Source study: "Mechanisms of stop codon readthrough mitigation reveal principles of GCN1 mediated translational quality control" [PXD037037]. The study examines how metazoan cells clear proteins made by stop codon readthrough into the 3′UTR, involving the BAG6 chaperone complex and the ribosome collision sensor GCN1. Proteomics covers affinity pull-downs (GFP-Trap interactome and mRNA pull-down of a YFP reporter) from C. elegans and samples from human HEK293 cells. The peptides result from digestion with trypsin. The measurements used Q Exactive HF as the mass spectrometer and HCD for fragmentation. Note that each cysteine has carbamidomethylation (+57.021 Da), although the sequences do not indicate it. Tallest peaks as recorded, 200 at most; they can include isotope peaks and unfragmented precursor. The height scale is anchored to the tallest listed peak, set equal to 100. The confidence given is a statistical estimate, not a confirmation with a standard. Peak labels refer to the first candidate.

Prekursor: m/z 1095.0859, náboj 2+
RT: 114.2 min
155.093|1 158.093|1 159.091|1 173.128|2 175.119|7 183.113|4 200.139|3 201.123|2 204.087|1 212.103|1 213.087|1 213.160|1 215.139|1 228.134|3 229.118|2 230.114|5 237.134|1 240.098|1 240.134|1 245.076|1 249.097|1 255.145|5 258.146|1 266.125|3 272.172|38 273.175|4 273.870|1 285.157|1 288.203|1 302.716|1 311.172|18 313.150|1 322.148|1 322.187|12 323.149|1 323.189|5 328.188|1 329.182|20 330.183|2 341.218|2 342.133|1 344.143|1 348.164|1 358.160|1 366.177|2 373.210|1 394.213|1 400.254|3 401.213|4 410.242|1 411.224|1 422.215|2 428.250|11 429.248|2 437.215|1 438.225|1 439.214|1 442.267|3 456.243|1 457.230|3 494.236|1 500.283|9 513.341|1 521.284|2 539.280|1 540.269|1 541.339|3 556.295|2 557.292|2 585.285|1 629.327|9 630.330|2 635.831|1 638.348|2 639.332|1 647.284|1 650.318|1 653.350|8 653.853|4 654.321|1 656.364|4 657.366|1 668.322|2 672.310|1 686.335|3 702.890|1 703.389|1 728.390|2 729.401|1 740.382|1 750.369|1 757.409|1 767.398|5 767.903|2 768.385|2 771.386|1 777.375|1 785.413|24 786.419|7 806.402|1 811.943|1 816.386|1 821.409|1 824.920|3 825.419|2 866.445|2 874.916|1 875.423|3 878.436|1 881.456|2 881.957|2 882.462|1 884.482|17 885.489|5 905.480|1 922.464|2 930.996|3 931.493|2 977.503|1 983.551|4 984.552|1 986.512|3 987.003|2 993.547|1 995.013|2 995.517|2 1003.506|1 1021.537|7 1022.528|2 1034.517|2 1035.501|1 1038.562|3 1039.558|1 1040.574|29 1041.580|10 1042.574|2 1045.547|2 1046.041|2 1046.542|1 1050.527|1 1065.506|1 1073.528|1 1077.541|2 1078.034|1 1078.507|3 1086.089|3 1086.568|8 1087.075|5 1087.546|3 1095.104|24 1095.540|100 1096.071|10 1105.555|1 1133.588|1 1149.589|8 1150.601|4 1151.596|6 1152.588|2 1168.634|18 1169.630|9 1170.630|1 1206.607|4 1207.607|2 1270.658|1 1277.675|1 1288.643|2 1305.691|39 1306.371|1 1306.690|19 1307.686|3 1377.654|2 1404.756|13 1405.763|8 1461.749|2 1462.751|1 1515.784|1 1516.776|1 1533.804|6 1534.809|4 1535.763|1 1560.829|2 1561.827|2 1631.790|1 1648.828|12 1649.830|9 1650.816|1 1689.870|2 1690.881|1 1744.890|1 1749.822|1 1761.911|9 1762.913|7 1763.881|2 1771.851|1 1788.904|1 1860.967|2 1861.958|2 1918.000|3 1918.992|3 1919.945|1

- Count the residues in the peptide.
  20 residues in total.

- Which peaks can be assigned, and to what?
  175.119  y1
272.172  y2
401.213  y3
500.283  y4
629.327  y5
728.390  y6
983.551  y9
1040.574  y10
1168.634  y11
1533.804  y14
767.398  y14^2
1648.828  y15
824.920  y15^2
1761.911  y16
881.456  y16^2
1860.967  y17
930.996  y17^2
995.013  y18^2
1045.547  y19^2
201.123  b2
329.182  b3
428.250  b4
541.339  b5
656.364  b6
785.413  b7
884.482  b8
1021.537  b9
1149.589  b10
1206.607  b11
1305.691  b12
653.350  b12^2
1404.756  b13
702.890  b13^2
1461.749  b14
1560.829  b15
1689.870  b16
1918.000  b18
158.093  y1-17
255.145  y2-17
1151.596  y11-17
1515.784  y14-18
1631.790  y15-17
1744.890  y16-17
922.464  y17-17^2
986.512  y18-17^2
183.113  b2-18
311.172  b3-18
410.242  b4-18
411.224  b4-17
638.348  b6-18
639.332  b6-17
768.385  b7-17
866.445  b8-18
1003.506  b9-18
1288.643  b12-17
173.128  a2
400.254  a4
513.341  a5
757.409  a7
1086.089  prec-18^2
1086.568  prec-17^2
200.139  QV-28 internal
212.103  TQ-18 internal
213.160  VL internal
228.134  QV internal
229.118  LD internal
230.114  TQ internal
237.134  VH internal
245.076  DE internal
266.125  HQ internal
285.157  QGV internal
323.149  HQG internal
328.188  VLD internal
341.218  QVL internal
344.143  DEV internal
348.164  EVH-18 internal
358.160  LDE internal
366.177  EVH internal
422.215  VHQG internal
442.267  TQVL internal
456.243  QVLD internal
457.230  VLDE internal
494.236  EVHQ internal
273.175  y2 isotope
330.183  b3 isotope
630.330  y5 isotope
653.853  b12^2 isotope
657.366  b6 isotope
703.389  b13^2 isotope
767.903  y14^2 isotope
786.419  b7 isotope
825.419  y15^2 isotope
881.957  y16^2 isotope
882.462  y16^2 2nd isotope
885.489  b8 isotope
931.493  y17^2 isotope
984.552  y9 isotope
995.517  y18^2 isotope
1041.580  y10 isotope
1046.041  y19^2 isotope
1046.542  y19^2 2nd isotope
1087.075  prec-17^2 isotope
1150.601  b10 isotope
1169.630  y11 isotope
1170.630  y11 2nd isotope
1207.607  b11 isotope
1306.690  b12 isotope
1307.686  b12 2nd isotope
1405.763  b13 isotope
1462.751  b14 isotope
1516.776  y14-18 isotope
1534.809  y14 isotope
1561.827  b15 isotope
1649.830  y15 isotope
1690.881  b16 isotope
1762.913  y16 isotope
1861.958  y17 isotope
1918.992  b18 isotope

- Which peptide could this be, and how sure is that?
  1) VTQVLDEVHQGVVGVEVEPR (99%)

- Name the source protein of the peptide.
  Late endosomal/lysosomal adaptor and MAPK and MTOR activator 1 (CELE_Y45G5AL.1, Q8WTM0, Caenorhabditis elegans), residues 248 to 267.

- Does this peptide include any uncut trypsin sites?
  None present.